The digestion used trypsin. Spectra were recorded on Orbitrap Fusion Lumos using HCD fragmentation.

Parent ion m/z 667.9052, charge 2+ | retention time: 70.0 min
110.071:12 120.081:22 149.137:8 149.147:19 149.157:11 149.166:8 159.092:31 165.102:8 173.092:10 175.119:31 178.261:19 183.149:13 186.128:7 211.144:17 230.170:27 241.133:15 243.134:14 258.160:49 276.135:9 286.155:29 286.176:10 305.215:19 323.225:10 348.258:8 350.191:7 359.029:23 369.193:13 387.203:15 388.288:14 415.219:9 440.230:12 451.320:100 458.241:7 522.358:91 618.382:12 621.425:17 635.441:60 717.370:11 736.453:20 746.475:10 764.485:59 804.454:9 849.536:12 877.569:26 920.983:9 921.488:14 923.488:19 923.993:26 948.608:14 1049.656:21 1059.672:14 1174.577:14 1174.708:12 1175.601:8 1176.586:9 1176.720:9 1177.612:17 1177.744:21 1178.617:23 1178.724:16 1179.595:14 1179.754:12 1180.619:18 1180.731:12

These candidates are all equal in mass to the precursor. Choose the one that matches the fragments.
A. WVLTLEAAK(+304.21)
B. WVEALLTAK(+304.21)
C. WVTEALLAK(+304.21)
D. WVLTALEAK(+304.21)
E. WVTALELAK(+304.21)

(E)

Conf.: 98%
Annotation: 451.320 is y1; 522.358 is y2; 635.441 is y3; 764.485 is y4; 258.160 is a2; 159.092 is W immonium; 286.155 is b2; 877.569 is y5; 1049.656 is y7; 305.215 is intact tag; 387.203 is b3; 948.608 is y6; 243.134 is internal LE; 369.193 is b3-H2O; 440.230 is b4-H2O; 173.092 is internal TA; 286.176 is internal TAL; 746.475 is y4-H2O; 415.219 is internal TALE; 458.241 is b4